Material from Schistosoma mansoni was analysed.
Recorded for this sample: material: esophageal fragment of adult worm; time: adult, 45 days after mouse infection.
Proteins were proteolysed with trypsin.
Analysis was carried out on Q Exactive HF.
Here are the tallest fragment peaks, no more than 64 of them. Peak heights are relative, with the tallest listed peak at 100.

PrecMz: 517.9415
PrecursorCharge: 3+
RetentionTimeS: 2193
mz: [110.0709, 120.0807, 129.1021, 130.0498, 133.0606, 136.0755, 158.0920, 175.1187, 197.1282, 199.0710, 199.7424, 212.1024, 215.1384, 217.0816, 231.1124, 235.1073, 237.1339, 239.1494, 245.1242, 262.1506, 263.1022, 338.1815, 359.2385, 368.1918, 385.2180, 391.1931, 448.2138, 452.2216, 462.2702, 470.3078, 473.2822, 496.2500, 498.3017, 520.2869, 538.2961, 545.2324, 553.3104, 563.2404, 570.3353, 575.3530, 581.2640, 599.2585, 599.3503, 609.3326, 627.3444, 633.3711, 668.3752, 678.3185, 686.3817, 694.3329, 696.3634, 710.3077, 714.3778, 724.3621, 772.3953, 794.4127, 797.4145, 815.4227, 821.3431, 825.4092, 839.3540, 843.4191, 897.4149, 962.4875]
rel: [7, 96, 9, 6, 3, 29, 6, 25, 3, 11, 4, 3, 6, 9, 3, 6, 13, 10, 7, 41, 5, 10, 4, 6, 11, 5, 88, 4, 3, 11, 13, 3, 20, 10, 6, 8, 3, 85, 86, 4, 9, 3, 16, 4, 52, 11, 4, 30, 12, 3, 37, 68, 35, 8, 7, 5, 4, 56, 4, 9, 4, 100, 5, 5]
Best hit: VHTVTLESDPNLAR - almost certain, 99%
Calculated mass: 1550.8053 Da
Share of listed intensity explained: 17%
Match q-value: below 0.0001
From protein: Putative arsenite-resistance protein 2 (A0A3Q0KRJ7)
Location: 635-648
Matched peaks: 110.0709 (immonium H); 158.0920 (y1-NH3); 175.1187 (y1); 237.1339 (b2); 338.1815 (b3); 359.2385 (y3); 473.2822 (y4); 520.2869 (b5-H2O); 538.2961 (b5); 553.3104 (y5-NH3); 570.3353 (y5); 633.3711 (b6-H2O); 772.3953 (y7)
Further peaks fit a co-eluting peptide: VRELESEFDGESR [z=3] - 262.1506 (y2); 385.2180 (b3); 391.1931 (y3); 448.2138 (y4); 498.3017 (b4); 563.2404 (y5); 627.3444 (b5); 710.3077 (y6); 714.3778 (b6); 839.3540 (y7); 843.4191 (b7)